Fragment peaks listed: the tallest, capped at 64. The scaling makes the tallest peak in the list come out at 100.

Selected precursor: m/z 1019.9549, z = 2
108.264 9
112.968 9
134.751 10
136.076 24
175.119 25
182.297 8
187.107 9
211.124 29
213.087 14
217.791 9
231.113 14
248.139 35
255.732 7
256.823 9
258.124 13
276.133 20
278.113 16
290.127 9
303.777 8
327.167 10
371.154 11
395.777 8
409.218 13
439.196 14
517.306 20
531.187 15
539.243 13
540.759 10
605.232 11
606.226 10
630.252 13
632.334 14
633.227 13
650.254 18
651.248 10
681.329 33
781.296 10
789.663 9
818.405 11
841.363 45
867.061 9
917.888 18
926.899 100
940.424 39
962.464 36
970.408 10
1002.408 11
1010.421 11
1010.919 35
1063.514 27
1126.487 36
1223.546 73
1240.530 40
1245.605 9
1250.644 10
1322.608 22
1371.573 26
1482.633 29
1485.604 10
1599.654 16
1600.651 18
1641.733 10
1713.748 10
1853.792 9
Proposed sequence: VSPDGTC(cam)VC(cam)TGSWDQTLR
Reliability: firm
Mods: carbamidomethylation on C7 and carbamidomethylation on C9
Chemical formula: C83H131N25O31S2
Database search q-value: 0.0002
Measured neutral mass: 2037.895 Da
Peak annotations: 175.119 y1; 517.306 y4; 632.334 y5; 818.405 y6; 962.464 y8; 1063.514 y9; 1223.546 y10; 1322.608 y11; 1482.633 y12; 926.899 y16++; 970.408 y17++; 187.107 b2; 917.888 y16-H2O++; 539.243 b6-H2O; 371.154 int. PDGT; 531.187 int. PDGTC(cam); 630.252 int. PDGTC(cam)V

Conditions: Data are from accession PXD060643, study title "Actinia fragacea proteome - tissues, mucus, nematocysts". The sample material stems from Actinia fragacea. The sample: material: nematocysts; extract: SDT buffer protein extract, trypsin digest. Digestion was done with trypsin. Data were collected on Q Exactive HF.